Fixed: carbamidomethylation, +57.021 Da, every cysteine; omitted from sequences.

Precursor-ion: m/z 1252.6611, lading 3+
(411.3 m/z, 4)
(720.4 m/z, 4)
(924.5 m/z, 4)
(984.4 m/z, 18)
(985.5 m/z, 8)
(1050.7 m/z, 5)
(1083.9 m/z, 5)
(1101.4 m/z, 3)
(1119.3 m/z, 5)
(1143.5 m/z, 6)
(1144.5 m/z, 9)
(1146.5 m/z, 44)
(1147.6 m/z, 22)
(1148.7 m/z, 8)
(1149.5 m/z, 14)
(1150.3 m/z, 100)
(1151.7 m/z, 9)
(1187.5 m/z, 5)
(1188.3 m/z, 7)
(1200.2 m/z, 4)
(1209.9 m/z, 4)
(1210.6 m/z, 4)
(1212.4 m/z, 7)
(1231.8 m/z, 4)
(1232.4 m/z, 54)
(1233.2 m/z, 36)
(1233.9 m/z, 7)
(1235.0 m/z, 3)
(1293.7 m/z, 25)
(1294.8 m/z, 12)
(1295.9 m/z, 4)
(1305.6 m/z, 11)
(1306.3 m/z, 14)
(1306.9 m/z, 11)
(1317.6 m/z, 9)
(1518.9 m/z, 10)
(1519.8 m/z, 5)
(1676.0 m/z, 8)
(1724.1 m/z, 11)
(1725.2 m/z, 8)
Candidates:
1. VPLPPTDTSAQADPEAPEKPDKVLLPPPPADKPAEK, 60%
Fragment matches: y11 (1146.5), y20++ (1083.9), y21++ (1119.3), y23++ (1232.4), y29++ (1518.9), y33++ (1724.1), y34+++ (1187.5), b7 (720.4), b8++ (411.3), b13 (1293.7), b25++ (1305.6), y11 13C (1147.6), b13 13C (1294.8)

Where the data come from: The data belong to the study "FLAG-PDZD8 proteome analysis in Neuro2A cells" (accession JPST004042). The sample under study is from Mus musculus. Sample conditions: strain: Neuro2A; material: cells; extract: anti-FLAG immunoprecipitate, SDS-PAGE separated. enzyme=trypsin. Acquisition instrument: LTQ Orbitrap. Fragment tolerance: 0.5 m/z.